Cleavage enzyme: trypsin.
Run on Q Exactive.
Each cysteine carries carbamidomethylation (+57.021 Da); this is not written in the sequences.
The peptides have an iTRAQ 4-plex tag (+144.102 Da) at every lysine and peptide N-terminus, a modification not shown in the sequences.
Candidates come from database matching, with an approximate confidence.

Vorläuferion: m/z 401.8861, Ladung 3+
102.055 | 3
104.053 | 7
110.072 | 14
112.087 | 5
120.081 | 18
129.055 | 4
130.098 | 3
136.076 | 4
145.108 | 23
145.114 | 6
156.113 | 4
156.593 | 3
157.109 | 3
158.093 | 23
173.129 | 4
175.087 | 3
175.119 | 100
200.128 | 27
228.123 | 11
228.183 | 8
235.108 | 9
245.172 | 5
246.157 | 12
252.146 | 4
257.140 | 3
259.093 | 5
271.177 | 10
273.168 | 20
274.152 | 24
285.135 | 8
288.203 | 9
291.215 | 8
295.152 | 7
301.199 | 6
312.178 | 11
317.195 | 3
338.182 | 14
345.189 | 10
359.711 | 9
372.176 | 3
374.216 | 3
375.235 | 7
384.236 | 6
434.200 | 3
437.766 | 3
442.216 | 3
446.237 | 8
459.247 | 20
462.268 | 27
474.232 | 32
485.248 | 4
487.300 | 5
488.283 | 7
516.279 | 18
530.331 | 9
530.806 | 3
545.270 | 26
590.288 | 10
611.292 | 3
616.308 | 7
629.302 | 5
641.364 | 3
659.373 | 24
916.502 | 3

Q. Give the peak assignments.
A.
175.12	y1 +R
288.20	y2 +I
375.24	y3 +S
462.27	y4 +S
273.17	b1 +Q
485.25	b3 +PD
629.30	b5 +SG
157.11	y1-18
158.09	y1-17
271.18	y2-17
611.29	b5-18
245.17	a1
112.09	imm R-17
145.11	tag ion

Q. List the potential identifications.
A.
  QPDSGISSIR (99%)